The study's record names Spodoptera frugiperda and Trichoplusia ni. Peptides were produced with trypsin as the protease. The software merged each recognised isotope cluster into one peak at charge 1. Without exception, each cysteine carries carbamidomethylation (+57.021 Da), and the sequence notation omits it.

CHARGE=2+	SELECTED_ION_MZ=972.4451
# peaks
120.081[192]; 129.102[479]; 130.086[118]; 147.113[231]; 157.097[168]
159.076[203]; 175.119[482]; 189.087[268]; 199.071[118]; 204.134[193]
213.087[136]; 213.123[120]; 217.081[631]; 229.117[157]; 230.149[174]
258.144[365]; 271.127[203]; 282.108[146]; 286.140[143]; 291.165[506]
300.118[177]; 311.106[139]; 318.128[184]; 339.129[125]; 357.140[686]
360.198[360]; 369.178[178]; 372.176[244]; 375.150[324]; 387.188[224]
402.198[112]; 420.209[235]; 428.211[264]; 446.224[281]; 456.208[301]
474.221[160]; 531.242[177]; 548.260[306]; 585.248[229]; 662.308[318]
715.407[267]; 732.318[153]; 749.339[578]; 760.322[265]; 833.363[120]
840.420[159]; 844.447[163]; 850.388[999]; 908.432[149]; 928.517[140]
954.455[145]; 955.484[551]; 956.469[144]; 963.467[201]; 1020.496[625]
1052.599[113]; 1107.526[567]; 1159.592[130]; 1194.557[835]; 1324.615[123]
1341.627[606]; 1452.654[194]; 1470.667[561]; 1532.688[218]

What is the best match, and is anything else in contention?
SETGVEFSSGITSNQESGK [near certain]

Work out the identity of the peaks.
850.388 = y8, 1194.557 = y12, 357.140 = b4-H2O, 217.081 = b2, 1020.496 = y10, 1341.627 = y13, 749.339 = y7, 1107.526 = y11, 1470.667 = y14, 291.165 = y3, 129.102 = y1-H2O, 258.144 = int. TGV, 375.150 = b4, 662.308 = y6, 456.208 = b5-H2O, 446.224 = a5, 189.087 = a2, 420.209 = y4, 147.113 = y1, 585.248 = b6-H2O, 387.188 = int. ETGV, 159.076 = int. TG, 963.467 = y9, 1452.654 = y14-H2O, 204.134 = y2, 120.081 = immonium F, 318.128 = b3, 300.118 = b3-H2O, 531.242 = y5-NH3, 157.097 = int. GV, 474.221 = b5, 229.117 = int. VE, 732.318 = b7-H2O, 286.140 = int. GVE, 833.363 = y8-NH3, 130.086 = y1-NH3, 199.071 = b2-H2O, 402.198 = y4-H2O

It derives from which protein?
SFRICE_000369 (SFRICE_000369, A0A2H1WGN4, Spodoptera frugiperda), residues 78 to 96 (shared; other genes: 1).

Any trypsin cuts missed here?
The peptide contains none.